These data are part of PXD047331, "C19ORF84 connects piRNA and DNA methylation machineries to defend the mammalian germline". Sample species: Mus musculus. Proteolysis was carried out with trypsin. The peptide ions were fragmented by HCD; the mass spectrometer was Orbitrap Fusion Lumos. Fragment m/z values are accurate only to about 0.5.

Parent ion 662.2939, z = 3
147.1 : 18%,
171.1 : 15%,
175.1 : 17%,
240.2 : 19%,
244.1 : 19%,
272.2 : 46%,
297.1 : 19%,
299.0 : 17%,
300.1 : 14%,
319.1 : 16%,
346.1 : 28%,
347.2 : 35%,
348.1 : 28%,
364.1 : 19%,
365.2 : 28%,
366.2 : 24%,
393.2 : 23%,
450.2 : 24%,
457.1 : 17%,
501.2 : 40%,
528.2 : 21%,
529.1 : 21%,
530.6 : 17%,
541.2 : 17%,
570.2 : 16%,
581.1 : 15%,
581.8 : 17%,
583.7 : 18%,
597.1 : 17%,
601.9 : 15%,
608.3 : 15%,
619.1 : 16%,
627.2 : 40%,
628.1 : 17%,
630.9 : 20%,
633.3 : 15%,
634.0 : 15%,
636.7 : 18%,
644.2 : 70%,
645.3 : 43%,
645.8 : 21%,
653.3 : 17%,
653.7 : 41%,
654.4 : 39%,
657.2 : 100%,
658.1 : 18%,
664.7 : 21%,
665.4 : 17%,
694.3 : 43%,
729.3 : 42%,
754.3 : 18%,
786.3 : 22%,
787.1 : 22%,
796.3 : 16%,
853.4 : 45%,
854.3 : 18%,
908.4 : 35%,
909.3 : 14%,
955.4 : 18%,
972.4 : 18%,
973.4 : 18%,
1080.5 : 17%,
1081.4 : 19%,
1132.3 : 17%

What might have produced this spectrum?
RNAEGEPVC(+57.02)NAC(+57.02)GLYM(+15.99)K
Confidence: very strong

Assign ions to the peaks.
147.1 = y_1, 457.1 = y_3, 570.2 = y_4, 627.2 = y_5, 972.4 = y_8, 1132.3 = y_9, 664.7 = y_11++, 729.3 = y_12++, 528.2 = b_5, 657.2 = b_6, 754.3 = b_7, 853.4 = b_8, 628.1 = y_5 isotope, 658.1 = b_6 isotope, 854.3 = b_8 isotope

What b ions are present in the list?
b5, b6, b7 and b8.

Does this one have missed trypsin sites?
The peptide has 1, after R1.

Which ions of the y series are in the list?
y1, y3, y4, y5, y8, y9, y11 and y12.